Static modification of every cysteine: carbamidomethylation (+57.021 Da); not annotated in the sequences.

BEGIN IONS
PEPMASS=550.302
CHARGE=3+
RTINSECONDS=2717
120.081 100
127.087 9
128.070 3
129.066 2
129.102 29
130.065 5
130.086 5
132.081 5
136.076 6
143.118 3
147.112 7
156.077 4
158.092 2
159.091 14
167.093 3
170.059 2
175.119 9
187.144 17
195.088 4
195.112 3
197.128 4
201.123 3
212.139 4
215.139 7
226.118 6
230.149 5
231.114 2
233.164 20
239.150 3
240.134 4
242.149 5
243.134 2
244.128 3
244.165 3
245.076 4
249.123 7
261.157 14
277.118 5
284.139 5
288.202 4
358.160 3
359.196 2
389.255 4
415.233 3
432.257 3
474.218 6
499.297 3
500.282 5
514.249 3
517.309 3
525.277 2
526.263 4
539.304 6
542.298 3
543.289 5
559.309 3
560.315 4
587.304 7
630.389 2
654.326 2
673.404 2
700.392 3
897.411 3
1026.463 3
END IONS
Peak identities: 120.081 -> immonium F, 129.102 -> y1-H2O, 261.157 -> y2, 587.304 -> b5, 215.139 -> int IE-CO, 249.123 -> int EF-CO, 147.112 -> y1, 474.218 -> b4, 230.149 -> b2, 130.086 -> y1-NH3, 242.149 -> int IQ, 543.289 -> y4-NH3, 277.118 -> int EF, 212.139 -> b2-H2O, 560.315 -> y4, 245.076 -> int ED, 358.160 -> int EDI, 559.309 -> a5, 432.257 -> y3, 415.233 -> y3-NH3, 244.128 -> y2-NH3, 700.392 -> b6, 243.134 -> int IE, 673.404 -> y5, 359.196 -> b3
Likeliest peptide: TKEDIIEFIQK[Carbamyl]NK [fairly confident, 90%]
Modifications: carbamylation on K11 | Monoisotopic mass: 1647.8832 Da | Bonds covered: 10 of 12 | Observed mass: 1647.884 Da | Order not shown by the fragments: T1-K2, E7-F8

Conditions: Proteolytic enzyme: trypsin. Frag. method: HCD.